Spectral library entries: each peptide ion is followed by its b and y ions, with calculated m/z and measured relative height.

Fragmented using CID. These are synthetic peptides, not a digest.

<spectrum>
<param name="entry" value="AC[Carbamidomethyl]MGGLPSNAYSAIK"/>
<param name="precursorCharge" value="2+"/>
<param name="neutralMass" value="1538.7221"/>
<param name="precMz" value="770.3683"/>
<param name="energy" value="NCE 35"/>
<mz>232.075 260.197 331.234 363.116 418.266 420.137 427.224 477.158 532.293 560.803 581.329 589.314 590.242 652.366 654.834 687.295 734.850 853.441 888.370 950.494 959.407 1063.578 1120.600 1122.471 1177.621 1209.503 1280.540 1308.662 1393.624 1468.692</mz>
<intensity>14 9 19 5 30 12 5 18 14 4 42 6 372 20 91 44 31 28 8 999 15 54 49 25 102 10 13 60 51 1</intensity>
<annotation>"b2" "y2" "y3" "b3" "y4" "b4" "y8++" "b5" "y10++" "y11++" "y5" "y12++" "b6" "y6" "y13++" "b7" "y14++" "y8" "b9" "y9" "b10" "y10" "y11" "b11" "y12" "b12" "b13" "y13" "b14" "y14"</annotation>
</spectrum>

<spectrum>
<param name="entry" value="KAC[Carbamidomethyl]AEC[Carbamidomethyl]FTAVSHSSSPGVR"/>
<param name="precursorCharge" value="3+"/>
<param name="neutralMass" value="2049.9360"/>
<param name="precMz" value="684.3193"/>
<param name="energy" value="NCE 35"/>
<mz>200.139 216.107 258.150 274.187 331.209 345.182 360.170 413.712 428.262 431.207 434.178 457.228 484.702 506.762 515.294 520.220 542.281 560.250 569.755 592.805 602.326 613.271 666.339 689.358 720.280 725.316 746.354 768.832 810.875 812.348 826.417 846.394 860.875 867.349 889.385 913.449 938.919 961.928 968.396 1012.517 1039.434 1083.554 1138.502 1184.602 1225.534 1331.670 1362.593 1491.701 1620.744 1691.781</mz>
<intensity>2 8 22 8 13 5 20 77 87 25 24 77 33 57 67 45 55 56 59 77 341 162 999 194 72 196 139 89 66 112 197 192 31 44 41 289 80 500 84 56 120 35 93 18 102 17 2 2 1 1</intensity>
<annotation>"b2" "b4++" "y5++" "y2" "y3" "y7++" "b3" "y8++" "y4" "b4" "b7++" "y9++" "b8++" "y10++" "y5" "b9++" "y11++" "b5" "b10++" "y12++" "y6" "b11++" "y13++" "y7" "b6" "b13++" "y14++" "b14++" "y15++" "b15++" "y8" "y16++" "b16++" "b7" "b17++" "y9" "b18++" "y18++" "b8" "y10" "b9" "y11" "b10" "y12" "b11" "y13" "b12" "y14" "y15" "y16"</annotation>
</spectrum>

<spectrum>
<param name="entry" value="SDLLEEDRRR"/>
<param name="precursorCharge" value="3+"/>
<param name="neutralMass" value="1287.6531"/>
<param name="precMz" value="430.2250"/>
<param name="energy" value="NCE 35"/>
<mz>166.114 175.119 203.066 244.164 301.678 316.150 331.220 366.199 430.720 487.262 487.321 543.804 557.778 558.277 601.318 602.348 687.320 731.391 802.346 958.448</mz>
<intensity>2 155 185 300 91 205 5 109 16 999 999 916 22 38 246 17 13 3 26 1</intensity>
<annotation>"y2++" "y1" "b2" "y3++" "y4++" "b3" "y2" "y5++" "y6++" "y7++" "y3" "y8++" "b9++" "b5" "y9++" "y4" "b6" "y5" "b7" "b8"</annotation>
</spectrum>

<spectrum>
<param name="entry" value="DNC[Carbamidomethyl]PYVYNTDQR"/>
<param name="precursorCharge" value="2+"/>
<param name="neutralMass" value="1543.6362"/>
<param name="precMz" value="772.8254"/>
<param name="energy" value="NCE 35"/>
<mz>230.077 303.178 390.108 418.204 448.217 487.161 519.252 529.749 578.275 633.295 650.224 658.290 715.312 749.292 796.358 895.427 912.356 1026.399 1058.490 1127.446 1155.543 1242.473 1315.574 1370.532</mz>
<intensity>20 110 293 55 2 9 124 10 98 467 115 698 65 387 999 320 139 46 53 29 986 53 19 19</intensity>
<annotation>"b2" "y2" "b3" "y3" "y7++" "b4" "y4" "y8++" "y9++" "y5" "b5" "y10++" "y11++" "b6" "y6" "y7" "b7" "b8" "y8" "b9" "y9" "b10" "y10" "b11"</annotation>
</spectrum>

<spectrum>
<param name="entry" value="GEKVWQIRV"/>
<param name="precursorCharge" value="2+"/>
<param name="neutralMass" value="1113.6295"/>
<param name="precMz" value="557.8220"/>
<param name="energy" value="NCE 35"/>
<mz>187.071 258.169 274.187 315.166 351.208 387.271 400.742 414.235 421.232 464.790 499.283 515.330 529.311 600.314 701.409 728.373 800.478 841.457 928.573 997.558</mz>
<intensity>11 5 76 64 5 102 2 458 1 463 305 183 25 68 999 28 447 51 30 1</intensity>
<annotation>"b2" "y4++" "y2" "b3" "y5++" "y3" "y6++" "b4" "b7++" "y7++" "b8++" "y4" "y8++" "b5" "y5" "b6" "y6" "b7" "y7" "b8"</annotation>
</spectrum>

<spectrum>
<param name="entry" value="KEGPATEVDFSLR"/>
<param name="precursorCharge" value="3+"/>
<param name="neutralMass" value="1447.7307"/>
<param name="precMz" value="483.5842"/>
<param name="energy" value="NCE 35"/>
<mz>158.087 175.119 188.121 242.132 258.145 261.655 288.203 292.656 315.166 319.169 357.177 368.703 375.235 406.711 412.219 433.224 464.225 522.303 537.759 581.275 584.304 596.304 637.330 660.825 713.346 736.399 812.415 865.441 927.442 966.489</mz>
<intensity>2 29 2 2 19 79 90 32 7 161 187 309 320 311 13 70 586 481 121 71 92 32 999 6 390 231 105 19 33 1</intensity>
<annotation>"b3++" "y1" "y3++" "b5++" "b2" "y4++" "y2" "b6++" "b3" "y5++" "b7++" "y6++" "y3" "b8++" "b4" "y7++" "b9++" "y4" "b10++" "b11++" "b6" "y11++" "y5" "y12++" "b7" "y6" "b8" "y7" "b9" "y8"</annotation>
</spectrum>

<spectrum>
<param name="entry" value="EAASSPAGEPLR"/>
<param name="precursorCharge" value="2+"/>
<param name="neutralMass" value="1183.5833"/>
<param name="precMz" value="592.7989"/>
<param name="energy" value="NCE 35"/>
<mz>175.119 201.087 272.124 288.203 359.156 370.208 385.256 413.725 446.188 457.241 492.759 514.298 528.278 543.241 571.320 614.278 642.357 671.299 739.410 800.342 826.442 897.395 913.474 984.511 1010.479 1055.548</mz>
<intensity>15 19 32 15 23 131 418 84 84 22 76 57 20 7 184 11 47 7 999 62 183 1 127 54 11 1</intensity>
<annotation>"y1" "b2" "b3" "y2" "b4" "y7++" "y3" "y8++" "b5" "y9++" "y10++" "y4" "y11++" "b6" "y5" "b7" "y6" "b8" "y7" "b9" "y8" "b10" "y9" "y10" "b11" "y11"</annotation>
</spectrum>

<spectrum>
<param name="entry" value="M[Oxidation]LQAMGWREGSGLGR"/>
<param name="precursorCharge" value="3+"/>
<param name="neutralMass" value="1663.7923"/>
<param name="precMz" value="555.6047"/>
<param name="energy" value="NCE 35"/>
<mz>173.116 175.119 232.140 245.143 261.127 338.175 345.224 389.185 402.246 416.225 460.222 489.278 495.736 509.265 537.776 546.299 588.768 591.263 603.296 632.284 638.814 648.284 660.795 675.342 702.844 717.337 745.848 759.386 831.443 834.364 990.465</mz>
<intensity>4 14 9 10 78 6 8 89 20 81 48 36 30 100 485 208 20 51 201 60 599 21 12 40 999 33 32 116 4 13 2</intensity>
<annotation>"y3++" "y1" "y2" "y5++" "b2" "y7++" "y3" "b3" "y4" "y8++" "b4" "y5" "b8++" "y9++" "y10++" "y6" "b10++" "b5" "y11++" "b11++" "y12++" "b6" "b12++" "y7" "y13++" "b13++" "b14++" "y14++" "y8" "b7" "b8"</annotation>
</spectrum>

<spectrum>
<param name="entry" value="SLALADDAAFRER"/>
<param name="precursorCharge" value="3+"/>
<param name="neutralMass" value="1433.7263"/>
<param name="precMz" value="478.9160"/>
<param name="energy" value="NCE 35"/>
<mz>152.584 175.119 201.123 272.160 304.162 304.169 339.688 375.206 385.245 432.720 456.282 460.263 490.233 525.752 566.293 571.309 582.294 607.331 674.354 678.368 686.336 749.405 757.373 828.410 864.432 975.478 979.459</mz>
<intensity>1 7 446 233 4 4 7 34 137 30 45 20 139 999 3 5 525 1 11 1 5 2 2 2 1 1 1</intensity>
<annotation>"y2++" "y1" "b2" "b3" "y2" "y4++" "y5++" "y6++" "b4" "y7++" "b5" "y3" "y8++" "y9++" "b11++" "b6" "y10++" "y4" "y12++" "y5" "b7" "y6" "b8" "b9" "y7" "b10" "y8"</annotation>
</spectrum>